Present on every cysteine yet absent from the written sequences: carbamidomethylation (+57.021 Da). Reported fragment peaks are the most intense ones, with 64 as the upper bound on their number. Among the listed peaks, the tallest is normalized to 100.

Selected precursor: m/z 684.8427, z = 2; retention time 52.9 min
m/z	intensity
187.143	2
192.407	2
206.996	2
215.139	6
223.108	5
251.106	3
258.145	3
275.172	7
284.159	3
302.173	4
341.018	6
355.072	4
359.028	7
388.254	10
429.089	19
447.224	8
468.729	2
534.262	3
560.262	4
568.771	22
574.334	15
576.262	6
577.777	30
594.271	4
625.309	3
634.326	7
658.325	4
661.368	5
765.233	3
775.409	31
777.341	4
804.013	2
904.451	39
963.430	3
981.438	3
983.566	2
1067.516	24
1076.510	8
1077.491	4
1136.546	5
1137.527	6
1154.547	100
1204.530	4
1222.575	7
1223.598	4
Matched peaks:
* 275.172 = y2 +QK
* 388.254 = y3 +I
* 574.334 = y4 +W
* 661.368 = y5 +S
* 775.409 = y6 +N
* 904.451 = y7 +E
* 1067.516 = y8 +Y
* 534.262 = y8^2
* 1154.547 = y9 +S
* 577.777 = y9^2
* 634.326 = y10^2 +L
* 215.139 = b2 +TL
* 302.173 = b3 +S
* 594.271 = b5 +YE
* 981.438 = b8 +NSW
* 1222.575 = b10 +IQ
* 258.145 = y2-NH3
* 1136.546 = y9-H2O
* 1137.527 = y9-NH3
* 568.771 = y9-H2O^2
* 625.309 = y10-H2O^2
* 284.159 = b3-H2O
* 447.224 = b4-H2O
* 576.262 = b5-H2O
* 777.341 = b7-H2O
* 963.430 = b8-H2O
* 1076.510 = b9-H2O
* 1077.491 = b9-NH3
* 187.143 = a2
Candidates, best first:
- TLSYENSWIQK: 0.99
Modifications: none | Elemental formula: C62H93N15O20 | Calculated monoisotopic mass: 1367.6721 Da | Precursor error: -0.9 ppm | Explained intensity: 83% | Cleavages seen: 10 of 10 | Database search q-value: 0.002 | Source protein: Exported lipase 2 (PF3D7_1001600, Q8IK20) | Location: 388-398 | Protein's organism: Plasmodium falciparum | Neutral mass: 1367.671 Da | Order taken from the database: none

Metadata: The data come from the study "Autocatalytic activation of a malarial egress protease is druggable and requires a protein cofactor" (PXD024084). This one is from Plasmodium falciparum 3D7. The study examines how the malaria parasite egress protease SERA6 is activated at egress. Internally HA-tagged SERA6 (SERA6-mTAP) was immunoprecipitated from schizonts sampled over the course of egress. Coomassie-stained gel bands were analysed by peptide mapping to define the processed SERA6 species and co-purifying proteins. Schizont lysates were immunoprecipitated with anti-HA magnetic beads, separated by SDS-PAGE, and Coomassie bands were excised and digested in-gel with trypsin. Nano-LC on a C18 EasySpray column, DDA on an Orbitrap Fusion Lumos. Conditions of this sample: material: schizonts (in human erythrocytes); extract: anti-HA immunoprecipitate, SDS-PAGE gel band; fraction: gel band D. The protease used was trypsin. Which instrument and fragmentation? Orbitrap Fusion Lumos and CID.